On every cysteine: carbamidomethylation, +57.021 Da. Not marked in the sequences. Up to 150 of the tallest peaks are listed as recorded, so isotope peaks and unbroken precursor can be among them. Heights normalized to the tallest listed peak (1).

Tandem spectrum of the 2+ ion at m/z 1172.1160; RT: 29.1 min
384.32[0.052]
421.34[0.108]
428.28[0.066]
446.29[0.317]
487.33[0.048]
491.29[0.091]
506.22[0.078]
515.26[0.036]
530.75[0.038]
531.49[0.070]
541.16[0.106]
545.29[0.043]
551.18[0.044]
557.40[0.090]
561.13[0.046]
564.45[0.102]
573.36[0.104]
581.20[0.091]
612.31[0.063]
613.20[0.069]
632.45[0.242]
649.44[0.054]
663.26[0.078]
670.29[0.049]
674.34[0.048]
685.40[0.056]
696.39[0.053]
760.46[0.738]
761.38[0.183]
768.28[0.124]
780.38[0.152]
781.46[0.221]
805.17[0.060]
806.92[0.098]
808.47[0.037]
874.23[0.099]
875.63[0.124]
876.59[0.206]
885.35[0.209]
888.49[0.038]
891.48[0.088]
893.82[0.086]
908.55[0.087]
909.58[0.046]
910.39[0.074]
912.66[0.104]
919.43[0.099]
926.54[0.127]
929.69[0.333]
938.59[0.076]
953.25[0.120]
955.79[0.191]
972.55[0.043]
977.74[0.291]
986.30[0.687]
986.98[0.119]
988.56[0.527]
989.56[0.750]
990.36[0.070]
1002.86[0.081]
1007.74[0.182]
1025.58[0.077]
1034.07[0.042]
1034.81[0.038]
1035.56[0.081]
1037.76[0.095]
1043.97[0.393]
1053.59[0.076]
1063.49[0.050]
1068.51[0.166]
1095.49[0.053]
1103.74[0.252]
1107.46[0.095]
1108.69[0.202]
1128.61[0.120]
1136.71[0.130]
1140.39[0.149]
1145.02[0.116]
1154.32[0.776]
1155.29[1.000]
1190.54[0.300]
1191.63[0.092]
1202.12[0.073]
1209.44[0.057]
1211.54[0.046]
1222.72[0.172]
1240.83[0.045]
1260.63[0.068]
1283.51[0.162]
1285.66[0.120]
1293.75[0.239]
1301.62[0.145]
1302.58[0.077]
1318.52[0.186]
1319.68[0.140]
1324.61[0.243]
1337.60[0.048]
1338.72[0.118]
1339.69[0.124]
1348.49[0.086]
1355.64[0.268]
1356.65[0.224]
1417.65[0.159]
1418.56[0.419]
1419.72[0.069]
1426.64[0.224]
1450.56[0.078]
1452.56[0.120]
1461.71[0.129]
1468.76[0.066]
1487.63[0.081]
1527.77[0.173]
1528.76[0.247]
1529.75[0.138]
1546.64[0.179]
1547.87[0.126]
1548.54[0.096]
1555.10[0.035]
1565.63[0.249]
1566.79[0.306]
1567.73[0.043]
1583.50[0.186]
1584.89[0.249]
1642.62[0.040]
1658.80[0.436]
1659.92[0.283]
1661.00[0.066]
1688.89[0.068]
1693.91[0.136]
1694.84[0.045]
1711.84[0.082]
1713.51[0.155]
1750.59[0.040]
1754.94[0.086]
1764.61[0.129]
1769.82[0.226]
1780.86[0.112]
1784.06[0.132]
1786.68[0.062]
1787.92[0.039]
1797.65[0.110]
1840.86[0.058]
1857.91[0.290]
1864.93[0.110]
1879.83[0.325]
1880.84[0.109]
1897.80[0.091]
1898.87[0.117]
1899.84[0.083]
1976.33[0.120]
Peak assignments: y4-H2O 428.28 | y4 446.29 | b5 557.40 | y5 561.13 | y6 632.45 | b6 685.40 | y7 760.46 | y7 iso1 761.38 | b7-H2O 780.38 | b7-NH3 781.46 | y8 875.63 | b8-H2O 908.55 | b8 926.54 | y17^2 929.69 | y18^2 986.30 | y9 988.56 | b9 1025.58 | y19^2 1043.97 | y10 1103.74 | b10-NH3 1136.71 | y11 1190.54 | y11 iso1 1191.63 | b11-H2O 1222.72 | b11 1240.83 | y12-NH3 1301.62 | y12-NH3 iso1 1302.58 | y12 1318.52 | y12 iso1 1319.68 | b12-H2O 1337.60 | b12-NH3 1338.72 | b12-NH3 iso1 1339.69 | b12 1355.64 | b12 iso1 1356.65 | y13 1417.65 | b13 1468.76 | y14-H2O 1527.77 | y14-NH3 1528.76 | y14-NH3 iso1 1529.75 | b14-NH3 1566.79 | b14-NH3 iso1 1567.73 | y15 1658.80 | y15 iso1 1659.92 | b15-H2O 1693.91 | b15 1711.84 | y17-NH3 1840.86 | y17 1857.91 | b17-H2O 1879.83 | b17-H2O iso1 1880.84 | b17 1897.80 | b17 iso1 1898.87
Peptide candidates:
1. EKDLAQLQVQSDLDKADLSAR, 99%
PTMs: none
Formula: C98H167N29O37
Monoisotopic mass: 2342.2078 Da
Matched intensity: 44%
Backbone bonds with an ion: 15 of 20
Protein: Ciliary rootlet coiled-coil, rootletin (Crocc, A0A8I5ZN13)
Location: 380-400
Protein's organism: Rattus norvegicus
Precursor neutral mass: 2342.217 Da
Order not fixed by the main ion series: E1-K2, L7-Q8, L18-R21

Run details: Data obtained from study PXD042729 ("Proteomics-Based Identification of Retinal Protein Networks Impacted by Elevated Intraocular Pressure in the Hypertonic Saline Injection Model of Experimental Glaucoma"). Organism of origin: Rattus norvegicus. Sample conditions: strain: Brown Norway; material: retina. Cleavage enzyme: trypsin. Measured on LTQ Orbitrap Velos. Fragments were measured at unit resolution, so match them within 0.5 m/z.